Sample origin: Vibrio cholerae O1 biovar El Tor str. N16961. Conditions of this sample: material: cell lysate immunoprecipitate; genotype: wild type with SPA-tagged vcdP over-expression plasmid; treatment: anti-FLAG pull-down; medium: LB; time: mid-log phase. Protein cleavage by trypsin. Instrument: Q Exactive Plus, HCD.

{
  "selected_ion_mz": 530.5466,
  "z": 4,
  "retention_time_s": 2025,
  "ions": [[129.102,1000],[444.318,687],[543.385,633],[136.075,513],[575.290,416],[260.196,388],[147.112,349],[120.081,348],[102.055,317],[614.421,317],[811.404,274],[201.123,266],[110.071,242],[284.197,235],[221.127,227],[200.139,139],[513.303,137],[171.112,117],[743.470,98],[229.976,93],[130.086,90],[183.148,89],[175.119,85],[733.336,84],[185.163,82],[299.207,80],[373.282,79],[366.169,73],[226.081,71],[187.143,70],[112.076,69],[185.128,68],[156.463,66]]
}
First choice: AKVDVTKEYDINEAVALLK
Estimated confidence: firm, 99%
Modified residues: none
Monoisotopic mass: 2118.1572 Da
Mass error: +0.0 ppm
Bonds covered: 11 of 18
Protein: Large ribosomal subunit protein uL1 (rplA, Q9KV33)
Protein positions: 13-31
Species: Vibrio cholerae
Measured neutral mass: 2118.157 Da
Residues whose order the peaks leave open: A1-K2, D4-V5, T6-D10, I11-N12
Fragment assignments: y1-18 = 129.102, y4 = 444.318, y5 = 543.385, imm. Y = 136.075, b10^2 = 575.290, y2 = 260.196, y1 = 147.112, imm. E = 102.055, y6 = 614.421, VT internal = 201.123, VAL internal = 284.197, b2 = 200.139, b5 = 513.303, AV internal = 171.112, y7 = 743.470, y1-17 = 130.086, b3 = 299.207, y3 = 373.282, y3^2 = 187.143, AL internal = 185.128